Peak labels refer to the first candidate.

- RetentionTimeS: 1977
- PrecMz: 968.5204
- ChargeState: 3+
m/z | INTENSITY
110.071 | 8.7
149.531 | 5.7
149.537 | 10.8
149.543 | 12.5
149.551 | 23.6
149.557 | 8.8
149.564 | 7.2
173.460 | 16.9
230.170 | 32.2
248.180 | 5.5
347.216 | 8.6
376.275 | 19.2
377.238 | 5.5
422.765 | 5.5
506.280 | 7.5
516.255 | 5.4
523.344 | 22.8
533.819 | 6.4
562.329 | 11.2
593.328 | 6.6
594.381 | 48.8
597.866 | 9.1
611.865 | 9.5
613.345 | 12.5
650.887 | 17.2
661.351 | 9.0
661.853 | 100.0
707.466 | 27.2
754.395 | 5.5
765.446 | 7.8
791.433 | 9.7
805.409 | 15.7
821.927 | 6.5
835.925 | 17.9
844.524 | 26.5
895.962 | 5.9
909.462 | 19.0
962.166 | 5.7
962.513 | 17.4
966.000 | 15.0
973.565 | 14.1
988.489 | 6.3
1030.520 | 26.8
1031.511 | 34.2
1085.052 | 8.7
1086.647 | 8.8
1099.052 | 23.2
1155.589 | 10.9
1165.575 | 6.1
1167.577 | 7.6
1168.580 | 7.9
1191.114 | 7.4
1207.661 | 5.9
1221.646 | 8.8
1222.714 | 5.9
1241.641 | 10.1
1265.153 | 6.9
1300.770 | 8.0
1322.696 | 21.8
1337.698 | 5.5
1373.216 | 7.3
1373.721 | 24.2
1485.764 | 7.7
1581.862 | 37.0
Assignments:
y1 +K(tmt): 376.275
y2 +F: 523.344
y3 +A: 594.381
y4 +L: 707.466
y5 +H: 844.524
y5++: 422.765
y6 +E: 973.565
y7 +L: 1086.647
y12: 1581.862
y12++: 791.433
b1 +(tmt)-F: 377.238
b2 +E: 506.280
b6: 1207.661
b7 +N(deam): 1322.696
b7++: 661.853
b10++ +GAG: 754.395
b11++ +Y: 835.925
b12++ +F: 909.462
b13++ +L: 966.000
b14++ +E: 1030.520
b15++ +H: 1099.052
b16++ +L: 1155.589
b17++ +A: 1191.114
parent-H2O+++: 962.513
imm. H: 110.071
intact tag: 230.170
Peptide: (tmt)-FETEK(tmt)NN(deam)GAGYFLEHLAFK(tmt) (prob. 99%)
Mods: a TMT 6/10/11-plex tag on the N-terminus, a TMT 6/10/11-plex tag on K5, deamidation on N7 and a TMT 6/10/11-plex tag on K19
Chemical formula: C127[13C]12H206N27[15N]3O37
Theoretical neutral mass: 2902.5474 Da
Precursor error: -2.8 ppm
Bond coverage: 13 of 18
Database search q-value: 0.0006
Source protein: Cytochrome b-c1 complex subunit 1, mitochondrial (UQCRC1, P31930)
Residues: 81-99
Protein's organism: Homo sapiens
Precursor neutral mass: 2902.539 Da
Order taken from the database: T3-N6, G8-G10

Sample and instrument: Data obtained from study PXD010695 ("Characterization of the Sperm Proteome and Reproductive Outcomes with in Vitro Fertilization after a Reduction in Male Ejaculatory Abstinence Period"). Species sampled: Homo sapiens. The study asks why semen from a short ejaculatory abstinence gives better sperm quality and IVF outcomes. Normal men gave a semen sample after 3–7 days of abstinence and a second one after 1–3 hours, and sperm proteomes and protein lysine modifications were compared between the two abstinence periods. Recorded for this sample: material: sperm from semen; clinical group: normal. The proteins underwent trypsin digestion. MS/MS on Orbitrap Fusion, fragmentation by HCD.